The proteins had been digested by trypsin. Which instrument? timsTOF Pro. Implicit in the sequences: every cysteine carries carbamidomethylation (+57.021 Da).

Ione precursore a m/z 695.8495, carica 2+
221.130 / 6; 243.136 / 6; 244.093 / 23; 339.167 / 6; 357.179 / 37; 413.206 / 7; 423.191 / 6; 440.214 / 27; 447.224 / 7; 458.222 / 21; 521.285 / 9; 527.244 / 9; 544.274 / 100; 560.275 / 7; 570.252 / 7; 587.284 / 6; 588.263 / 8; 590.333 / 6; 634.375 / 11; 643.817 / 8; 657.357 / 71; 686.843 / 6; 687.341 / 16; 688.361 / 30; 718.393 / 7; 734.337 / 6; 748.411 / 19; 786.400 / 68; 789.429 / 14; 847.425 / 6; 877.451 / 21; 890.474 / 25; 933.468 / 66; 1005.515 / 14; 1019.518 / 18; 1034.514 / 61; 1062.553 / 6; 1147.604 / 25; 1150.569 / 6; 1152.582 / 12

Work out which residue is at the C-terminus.
K (lysine).

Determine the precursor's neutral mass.
1389.684 Da [(m/z − 1.00728) × 2].

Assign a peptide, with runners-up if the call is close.
1. NELTFELPDNAK (99%)

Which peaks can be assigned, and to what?
EL internal = 243.136 | b2 = 244.093 | b3-18 = 339.167 | b3 = 357.179 | b4-18 = 440.214 | y4 = 447.224 | b4 = 458.222 | y5-17 = 527.244 | y5 = 544.274 | b5-18 = 587.284 | b5-17 = 588.263 | y6 = 657.357 | precursor-18^2 = 686.843 | precursor-17^2 = 687.341 | b6 = 734.337 | y7 = 786.400 | b7 = 847.425 | y8 = 933.468 | y9 = 1034.514 | y10 = 1147.604

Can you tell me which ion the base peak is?
m/z 544.274 = y5; the last 5 residues (PDNAK), charge 1+.